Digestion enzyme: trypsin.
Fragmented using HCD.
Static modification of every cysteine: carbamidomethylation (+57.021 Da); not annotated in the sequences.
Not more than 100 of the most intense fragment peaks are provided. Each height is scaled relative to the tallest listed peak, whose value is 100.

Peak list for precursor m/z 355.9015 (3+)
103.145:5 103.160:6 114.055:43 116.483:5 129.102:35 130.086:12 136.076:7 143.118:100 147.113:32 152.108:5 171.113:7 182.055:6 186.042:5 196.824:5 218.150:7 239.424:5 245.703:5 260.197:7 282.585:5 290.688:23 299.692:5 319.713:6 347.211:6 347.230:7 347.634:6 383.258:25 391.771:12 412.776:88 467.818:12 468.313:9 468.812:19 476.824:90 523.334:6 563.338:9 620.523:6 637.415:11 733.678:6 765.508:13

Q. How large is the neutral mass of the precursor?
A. Evaluating 3 × (m/z − 1.00728) gives 1064.683 Da.

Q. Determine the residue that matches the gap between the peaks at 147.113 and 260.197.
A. Between the peaks lies a gap of 113.084, matching leucine or isoleucine (L/I), for which the residue mass is 113.084.

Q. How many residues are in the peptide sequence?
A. A total of 9 residues.

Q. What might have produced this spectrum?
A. (ac)-AGLPRRIIK
Confidence: 0.99

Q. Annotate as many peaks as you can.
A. 147.113: y1, 260.197: y2, 391.771: y6^2+, 476.824: y8^2+, 114.055: b1, 347.211: b6^2+, 129.102: y1-18, 130.086: y1-17, 765.508: y6-17, 383.258: y6-17^2+, 468.313: y8-17^2+

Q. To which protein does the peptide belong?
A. Ubiquitin-conjugating enzyme E2 N (Ube2n, P61089), residues 2 to 10.